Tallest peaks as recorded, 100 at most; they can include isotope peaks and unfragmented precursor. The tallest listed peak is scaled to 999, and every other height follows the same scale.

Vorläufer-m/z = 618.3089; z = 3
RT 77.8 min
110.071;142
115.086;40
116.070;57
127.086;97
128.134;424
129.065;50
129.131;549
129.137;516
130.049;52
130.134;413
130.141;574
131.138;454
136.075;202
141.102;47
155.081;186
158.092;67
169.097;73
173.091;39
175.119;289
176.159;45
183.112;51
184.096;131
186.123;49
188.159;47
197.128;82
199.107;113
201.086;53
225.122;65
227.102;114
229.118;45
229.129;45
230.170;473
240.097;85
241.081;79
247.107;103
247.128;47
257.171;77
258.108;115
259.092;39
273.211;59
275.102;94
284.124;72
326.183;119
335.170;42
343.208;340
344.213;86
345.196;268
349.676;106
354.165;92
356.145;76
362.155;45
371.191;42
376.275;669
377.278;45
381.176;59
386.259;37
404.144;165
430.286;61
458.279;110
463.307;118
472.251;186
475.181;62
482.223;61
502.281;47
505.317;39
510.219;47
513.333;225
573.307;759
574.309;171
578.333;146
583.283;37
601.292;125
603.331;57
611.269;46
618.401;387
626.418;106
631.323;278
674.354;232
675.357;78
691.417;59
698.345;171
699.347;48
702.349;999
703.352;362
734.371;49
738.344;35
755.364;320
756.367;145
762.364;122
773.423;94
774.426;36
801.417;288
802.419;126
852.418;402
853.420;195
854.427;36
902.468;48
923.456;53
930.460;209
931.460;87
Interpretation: (tmt)-DLDEVEAPGPEEPAR
ID confidence: confident
PTMs: a TMT 6/10/11-plex tag on the N-terminus | Elemental formula: C76[13C]4H126N19[15N]O30 | Matched intensity: 71% | Protein match: Actin remodeling regulator NHS (NHS, Q6T4R5) | Taxon: Homo sapiens | Observed mass: 1851.905 Da
Peak annotations:
mz,ion
127.086,int(PG-CO)
128.134,tag reporter
129.131,tag reporter
129.137,tag reporter
130.134,tag reporter
130.141,tag reporter
131.138,tag reporter
141.102,int(AP-CO)
155.081,int(PG)
158.092,y1-NH3
169.097,int(AP)
173.091,int(EA-CO)
175.119,y1
199.107,int(PE-CO)
201.086,int(EA)
227.102,int(PE)
229.118,int(LD)
229.129,y2-NH3
230.170,whole tag
241.081,int(EE-H2O)
259.092,int(EE)
284.124,int(GPE)
326.183,y3-NH3
343.208,y3
344.213,y3 13C
345.196,b1
349.676,y6²⁺
356.145,int(PEE)
381.176,int(PGPE)
430.286,a2
458.279,b2
472.251,y4
510.219,int(PGPEE)
573.307,b3
574.309,b3 13C
583.283,y5-H2O
601.292,y5
674.354,a4
675.357,a4 13C
698.345,y6
699.347,y6 13C
702.349,b4
703.352,b4 13C
738.344,y7-NH3
755.364,y7
756.367,y7 13C
773.423,a5
774.426,a5 13C
801.417,b5
802.419,b5 13C
852.418,y8
853.420,y8 13C
854.427,y8 13C2
902.468,a6
923.456,y9
930.460,b6
931.460,b6 13C

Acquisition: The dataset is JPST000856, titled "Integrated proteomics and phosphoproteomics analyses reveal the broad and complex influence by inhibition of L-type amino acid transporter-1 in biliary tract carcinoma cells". The sample was obtained from Homo sapiens. Protein cleavage by trypsin. Acquisition was done on Q Exactive.